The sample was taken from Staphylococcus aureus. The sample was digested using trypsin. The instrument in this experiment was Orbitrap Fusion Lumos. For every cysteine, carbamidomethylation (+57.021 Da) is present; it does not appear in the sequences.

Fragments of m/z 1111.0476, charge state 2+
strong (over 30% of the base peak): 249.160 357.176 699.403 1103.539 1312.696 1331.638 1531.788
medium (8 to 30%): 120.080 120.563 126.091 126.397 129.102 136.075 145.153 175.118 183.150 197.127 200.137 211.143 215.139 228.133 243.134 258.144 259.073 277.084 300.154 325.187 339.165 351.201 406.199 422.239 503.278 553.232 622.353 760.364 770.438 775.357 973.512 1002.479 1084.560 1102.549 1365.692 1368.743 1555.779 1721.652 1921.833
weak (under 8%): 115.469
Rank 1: YIEM(ox)IDQPIEGFFSIAGFK
Confidence: confident
Mods: oxidation on M4
Elemental formula: C105H153N21O30S
Calculated monoisotopic mass: 2220.0813 Da
Precursor mass error: -0.3 ppm
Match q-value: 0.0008
Observed mass: 2220.081 Da
Annotated peaks: imm(F) at 120.080, y1-H2O at 129.102, imm(Y) at 136.075, a2 at 249.160, internal IEG at 300.154, y3 at 351.201, b3 at 406.199, y4 at 422.239, b4 at 553.232, y6 at 622.353, y9 at 973.512, y10 at 1102.549, y12 at 1312.696, y14 at 1555.779
Looks chimeric with: ELNIEPLAVLDGFGSHGVDPSIMGIAPVGAVEK [z=3] - b2 at 243.134, b3 at 357.176, y5 at 503.278, y7 at 699.403, y8 at 770.438